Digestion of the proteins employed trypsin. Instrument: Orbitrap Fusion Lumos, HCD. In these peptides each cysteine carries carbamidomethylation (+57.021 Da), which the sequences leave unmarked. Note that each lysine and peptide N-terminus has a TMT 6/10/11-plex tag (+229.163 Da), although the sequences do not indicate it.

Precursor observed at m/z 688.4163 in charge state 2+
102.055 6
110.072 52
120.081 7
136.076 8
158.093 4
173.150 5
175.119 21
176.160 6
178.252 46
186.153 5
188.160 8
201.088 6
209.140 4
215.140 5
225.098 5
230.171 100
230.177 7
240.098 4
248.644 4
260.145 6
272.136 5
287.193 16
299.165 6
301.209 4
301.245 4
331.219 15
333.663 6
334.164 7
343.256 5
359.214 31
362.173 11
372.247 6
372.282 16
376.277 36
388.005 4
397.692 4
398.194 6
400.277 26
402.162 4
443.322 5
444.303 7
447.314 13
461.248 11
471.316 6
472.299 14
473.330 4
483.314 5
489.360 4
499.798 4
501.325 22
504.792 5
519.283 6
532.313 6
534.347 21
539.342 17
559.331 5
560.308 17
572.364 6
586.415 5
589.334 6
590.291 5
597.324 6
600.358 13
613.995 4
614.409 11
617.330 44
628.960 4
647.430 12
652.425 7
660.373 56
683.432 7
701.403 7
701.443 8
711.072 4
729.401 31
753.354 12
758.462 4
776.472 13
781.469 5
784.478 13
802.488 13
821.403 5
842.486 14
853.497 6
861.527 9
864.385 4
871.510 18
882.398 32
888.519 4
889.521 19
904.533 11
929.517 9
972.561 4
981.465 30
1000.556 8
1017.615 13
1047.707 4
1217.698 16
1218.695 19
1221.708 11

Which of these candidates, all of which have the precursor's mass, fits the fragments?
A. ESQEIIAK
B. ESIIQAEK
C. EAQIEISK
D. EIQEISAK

EIQEISAK, listed as D. Matched b and y ions by option: 6 for A, 6 for B, 4 for C and 14 for D.

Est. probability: 99%
Labelled peaks: y1 (376.277), y2 (447.314), y3 (534.347), y4 (647.430), y5 (776.472), y6 (904.533), y7 (1017.615), b1 (359.214), b2 (472.299), b3 (600.358), b4 (729.401), b5 (842.486), b6 (929.517), b7 (1000.556), y5-H2O (758.462), a1 (331.219), a2 (444.303), a3 (572.364), a4 (701.403), a7 (972.561), imm. E (102.055), tag ion (230.171)